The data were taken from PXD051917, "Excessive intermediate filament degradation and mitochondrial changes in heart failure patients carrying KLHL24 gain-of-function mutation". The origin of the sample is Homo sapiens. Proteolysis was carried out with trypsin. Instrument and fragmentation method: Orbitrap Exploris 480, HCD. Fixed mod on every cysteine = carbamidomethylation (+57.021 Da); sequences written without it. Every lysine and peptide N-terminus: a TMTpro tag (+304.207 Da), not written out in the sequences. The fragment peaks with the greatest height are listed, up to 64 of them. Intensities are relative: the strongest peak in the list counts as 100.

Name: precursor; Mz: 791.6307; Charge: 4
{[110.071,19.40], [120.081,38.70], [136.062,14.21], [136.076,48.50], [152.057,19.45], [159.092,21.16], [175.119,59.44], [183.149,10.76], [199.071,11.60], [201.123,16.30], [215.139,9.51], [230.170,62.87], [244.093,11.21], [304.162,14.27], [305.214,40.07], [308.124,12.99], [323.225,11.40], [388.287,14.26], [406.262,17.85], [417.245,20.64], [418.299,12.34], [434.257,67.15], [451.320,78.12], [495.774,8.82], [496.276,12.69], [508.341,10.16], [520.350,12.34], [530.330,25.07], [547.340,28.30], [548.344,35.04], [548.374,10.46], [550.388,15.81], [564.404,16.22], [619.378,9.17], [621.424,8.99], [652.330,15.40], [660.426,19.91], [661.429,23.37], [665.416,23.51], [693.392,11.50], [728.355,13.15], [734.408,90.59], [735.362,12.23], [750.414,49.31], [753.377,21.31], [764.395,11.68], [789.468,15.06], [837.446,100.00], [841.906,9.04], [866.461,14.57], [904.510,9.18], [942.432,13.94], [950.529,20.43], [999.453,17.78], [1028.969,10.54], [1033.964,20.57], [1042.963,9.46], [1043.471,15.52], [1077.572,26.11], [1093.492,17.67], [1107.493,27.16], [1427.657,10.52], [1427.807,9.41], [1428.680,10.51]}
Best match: ESMTLCWSRPESDGGSEISGYIIER (0.99)
PTMs: only the fixed ones
Precursor mass error: +0.5 ppm
Share of listed intensity explained: 49%
Bonds covered: 16 of 24
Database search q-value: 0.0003
Precursor neutral mass: 3162.494 Da
Residues the ladder does not order: S2-M3, C6-R9, P10-D13
Ions assigned:
y1 175.119
y2 304.162
y3 417.245
y4 530.330
y5 693.392
y6 750.414
y7 837.446
y8 950.529
b1 434.257
b3 652.330
b4 753.377
b5 866.461
b9++ 728.355
b13++ 942.432
b15++ 999.453
b16++ 1042.963
b17++ 1107.493
b4-H2O 735.362
b16-H2O++ 1033.964
a1 406.262
int. IS 201.123
int. TL 215.139
int. SGY 308.124
imm. Y 136.076
imm. W 159.092
whole tag 305.214
b16++ 13C 1043.471